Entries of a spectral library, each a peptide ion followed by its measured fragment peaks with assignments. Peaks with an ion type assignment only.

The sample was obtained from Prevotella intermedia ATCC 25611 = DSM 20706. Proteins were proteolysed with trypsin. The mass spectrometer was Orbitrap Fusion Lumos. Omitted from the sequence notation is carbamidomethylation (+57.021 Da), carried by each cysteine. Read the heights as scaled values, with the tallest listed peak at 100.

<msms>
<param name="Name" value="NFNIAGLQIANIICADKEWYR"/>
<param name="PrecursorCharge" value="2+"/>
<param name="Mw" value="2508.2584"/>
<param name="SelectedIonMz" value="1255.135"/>
<mass_to_charge>262.118 376.161 444.224 489.246 524.261 600.277 617.306 713.362 781.398 841.422 858.449 967.464 1127.492 1240.572 1246.630 1467.707 1538.736 1651.823 1762.851 1779.875 1950.000</mass_to_charge>
<I>100 63 16 27 27 24 21 26 70 28 16 28 55 41 15 31 94 57 20 52 48</I>
<assignment>"b2" "b3" "int(KEW)" "b4" "y3" "b6-NH3" "b6" "b7-NH3" "y5" "b8-NH3" "b8" "y7" "y8" "y9" "parent-NH3++" "y11" "y12" "y13" "y14-NH3" "y14" "y16"</assignment>
</msms>
How sure: 99%

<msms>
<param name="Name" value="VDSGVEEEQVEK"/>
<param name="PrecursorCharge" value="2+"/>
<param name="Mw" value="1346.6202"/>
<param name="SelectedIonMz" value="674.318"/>
<mass_to_charge>129.102 130.086 147.113 157.097 187.107 215.102 244.129 258.145 341.145 359.156 486.255 503.280 516.194 632.325 761.367 872.398 890.409 989.479 1046.503 1133.531 1248.557</mass_to_charge>
<I>24 15 22 12 21 51 15 9 22 11 13 11 13 22 30 23 100 21 23 36 35</I>
<assignment>"y1-H2O" "y1-NH3" "y1" "int(GV)" "a2" "b2" "int(SGV)" "y2-H2O" "b4-H2O" "b4" "y4-NH3" "y4" "int(EEEQ)" "y5" "y6" "y7-H2O" "y7" "y8" "y9" "y10" "y11"</assignment>
</msms>
How sure: 99%

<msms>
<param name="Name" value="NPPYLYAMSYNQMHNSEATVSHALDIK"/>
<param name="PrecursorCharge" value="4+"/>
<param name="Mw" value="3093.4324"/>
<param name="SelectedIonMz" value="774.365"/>
<mass_to_charge>129.102 136.075 147.113 184.108 212.103 233.128 249.160 260.197 261.123 277.155 374.208 559.345 696.404 783.437 947.957 1029.489 1073.005 1138.525 1174.043 1255.575 1312.117</mass_to_charge>
<I>18 31 31 48 20 45 19 100 55 15 34 20 16 36 16 18 42 25 29 27 14</I>
<assignment>"y1-H2O" "imm. Y" "y1" "a2" "b2" "int(PY-CO)" "int(YL-CO)" "y2" "int(PY)" "int(YL)" "int(PYL)" "y5" "y6" "y7" "y17++" "y18++" "y19++" "y20++" "y21++" "y22++" "y23++"</assignment>
</msms>
How sure: 99%

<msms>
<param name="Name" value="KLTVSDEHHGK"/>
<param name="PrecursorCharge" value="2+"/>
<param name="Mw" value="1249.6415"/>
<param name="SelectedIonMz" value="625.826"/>
<mass_to_charge>129.102 341.193 561.780 607.293 616.823 617.316 722.324 809.351 908.420 1009.468 1122.554</mass_to_charge>
<I>100 42 20 35 54 27 20 47 35 96 53</I>
<assignment>"y1-H2O" "y3" "y10++" "y5" "parent-H2O++" "parent-NH3++" "y6" "y7" "y8" "y9" "y10"</assignment>
</msms>
How sure: 99%

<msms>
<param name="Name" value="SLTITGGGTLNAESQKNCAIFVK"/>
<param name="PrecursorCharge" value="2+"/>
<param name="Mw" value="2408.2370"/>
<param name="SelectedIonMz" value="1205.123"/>
<mass_to_charge>173.128 187.144 201.123 215.138 246.181 284.160 302.171 316.185 393.250 397.245 415.255 498.289 506.332 577.369 737.401 851.440 979.537 997.999 998.500 1194.625 1196.621 1323.668 1394.697 1508.750 1836.935 1893.932 1994.980</mass_to_charge>
<I>36 28 46 37 29 86 100 19 90 59 20 18 21 28 18 27 23 24 36 53 31 39 30 46 28 50 41</I>
<assignment>"a2" "int(LT-CO)" "b2" "int(LT)" "y2" "b3-H2O" "b3" "int(TIT)" "y3" "b4-H2O" "b4" "b5-H2O" "y4" "y5" "y6" "y7" "y8" "y19++" "b11-NH3" "y10" "parent-NH3++" "y11" "y12" "y13" "y17" "y18" "y19"</assignment>
</msms>
How sure: 99%